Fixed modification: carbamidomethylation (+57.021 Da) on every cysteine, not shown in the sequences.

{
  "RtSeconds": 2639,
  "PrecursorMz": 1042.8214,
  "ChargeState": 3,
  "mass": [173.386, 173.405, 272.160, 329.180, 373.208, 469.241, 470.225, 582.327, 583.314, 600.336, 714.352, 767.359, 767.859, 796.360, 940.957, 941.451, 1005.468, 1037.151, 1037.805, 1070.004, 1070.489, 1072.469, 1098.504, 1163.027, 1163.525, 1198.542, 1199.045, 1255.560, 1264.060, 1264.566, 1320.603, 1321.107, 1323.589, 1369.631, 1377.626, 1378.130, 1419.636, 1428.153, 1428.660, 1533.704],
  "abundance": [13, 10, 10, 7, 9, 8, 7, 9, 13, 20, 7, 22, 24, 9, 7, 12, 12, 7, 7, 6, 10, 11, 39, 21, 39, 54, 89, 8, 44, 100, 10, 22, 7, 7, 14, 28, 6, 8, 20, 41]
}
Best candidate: SALTNLMAEGEEFSLPINHFEGNYTADR, probability 99%
Explained intensity: 93%; Bond coverage: 13 of 27; Neutral mass: 3125.442 Da
Fragment annotation: b3 = 272.160, internal LTN = 329.180, b4 = 373.208, b5-H2O = 469.241, b5-NH3 = 470.225, b6-H2O = 582.327, b6-NH3 = 583.314, b6 = 600.336, b7-NH3 = 714.352, y13^2 = 767.359, y13^2 M+1 = 767.859, y7 = 796.360, y16^2 = 940.957, y16^2 M+1 = 941.451, y17^2 = 1005.468, parent-NH3^3 = 1037.151, y18^2 = 1070.004, y9 = 1072.469, y19^2 = 1098.504, y20^2 = 1163.027, y20^2 M+1 = 1163.525, y21^2 = 1198.542, y21^2 M+1 = 1199.045, y22-NH3^2 = 1255.560, y22^2 = 1264.060, y22^2 M+1 = 1264.566, y23^2 = 1320.603, y23^2 M+1 = 1321.107, y24^2 = 1377.626, y24^2 M+1 = 1378.130, y12-NH3 = 1419.636, y25^2 = 1428.153, y25^2 M+1 = 1428.660, y13 = 1533.704

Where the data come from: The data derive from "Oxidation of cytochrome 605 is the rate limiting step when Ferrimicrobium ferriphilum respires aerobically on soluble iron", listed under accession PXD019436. The sample comes from Ferrimicrobium acidiphilum DSM 19497. Sample details: run type: fraction series; strain: DSM 19497; material: cells; fraction: basic reverse phase fraction 11. Cleaved with trypsin. Fragmentation by HCD; spectra measured on Orbitrap Fusion.